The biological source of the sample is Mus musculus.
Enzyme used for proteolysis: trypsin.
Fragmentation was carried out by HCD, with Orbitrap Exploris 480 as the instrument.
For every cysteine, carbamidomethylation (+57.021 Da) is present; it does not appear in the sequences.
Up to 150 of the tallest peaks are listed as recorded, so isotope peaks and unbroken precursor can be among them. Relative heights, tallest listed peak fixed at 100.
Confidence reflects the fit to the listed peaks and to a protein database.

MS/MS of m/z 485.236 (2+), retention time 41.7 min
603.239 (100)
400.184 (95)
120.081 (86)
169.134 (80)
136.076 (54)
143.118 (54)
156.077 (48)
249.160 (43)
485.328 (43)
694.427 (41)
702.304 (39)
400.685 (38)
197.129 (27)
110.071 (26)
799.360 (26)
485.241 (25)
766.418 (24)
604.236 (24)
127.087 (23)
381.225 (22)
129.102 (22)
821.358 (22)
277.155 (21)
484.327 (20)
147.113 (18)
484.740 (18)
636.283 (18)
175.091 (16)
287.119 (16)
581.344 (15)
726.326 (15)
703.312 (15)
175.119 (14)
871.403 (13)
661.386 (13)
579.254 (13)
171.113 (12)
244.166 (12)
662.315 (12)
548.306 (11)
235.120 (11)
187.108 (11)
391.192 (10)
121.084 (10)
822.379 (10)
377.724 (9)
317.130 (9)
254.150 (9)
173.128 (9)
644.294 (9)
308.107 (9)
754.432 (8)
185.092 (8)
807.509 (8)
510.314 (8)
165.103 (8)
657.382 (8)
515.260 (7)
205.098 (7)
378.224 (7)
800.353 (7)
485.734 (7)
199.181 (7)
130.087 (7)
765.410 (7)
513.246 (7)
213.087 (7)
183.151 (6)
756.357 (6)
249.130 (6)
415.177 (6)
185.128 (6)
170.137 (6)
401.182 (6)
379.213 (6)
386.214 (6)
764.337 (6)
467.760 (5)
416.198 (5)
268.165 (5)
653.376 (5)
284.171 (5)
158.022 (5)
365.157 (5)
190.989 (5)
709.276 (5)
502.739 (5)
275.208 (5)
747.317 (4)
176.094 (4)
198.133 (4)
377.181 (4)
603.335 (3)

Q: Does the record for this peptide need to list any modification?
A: No, there is none to report.

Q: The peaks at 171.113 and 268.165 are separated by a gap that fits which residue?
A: Observed difference: 97.052. Matching residue: proline (P). Residue mass: 97.053.

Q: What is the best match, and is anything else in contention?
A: GLPVGMQMH - 99%

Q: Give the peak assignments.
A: [(156.077, "y1"), (287.119, "y2"), (415.177, "y3"), (603.239, "y5"), (702.304, "y6"), (799.360, "y7"), (400.184, "y7(2+)"), (171.113, "b2"), (268.165, "b3"), (143.118, "a2"), (254.150, "internal-PVG"), (317.130, "internal-GMQ"), (416.198, "internal-VGMQ"), (513.246, "internal-PVGMQ"), (644.294, "internal-PVGMQM"), (110.071, "imm. H"), (400.685, "y7(2+)+i"), (604.236, "y5+i"), (703.312, "y6+i")]

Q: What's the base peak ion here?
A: The signal at m/z 603.239 is annotated y5: the last 5 residues (GMQMH), charge 1+.

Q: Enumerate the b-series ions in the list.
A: b2 and b3.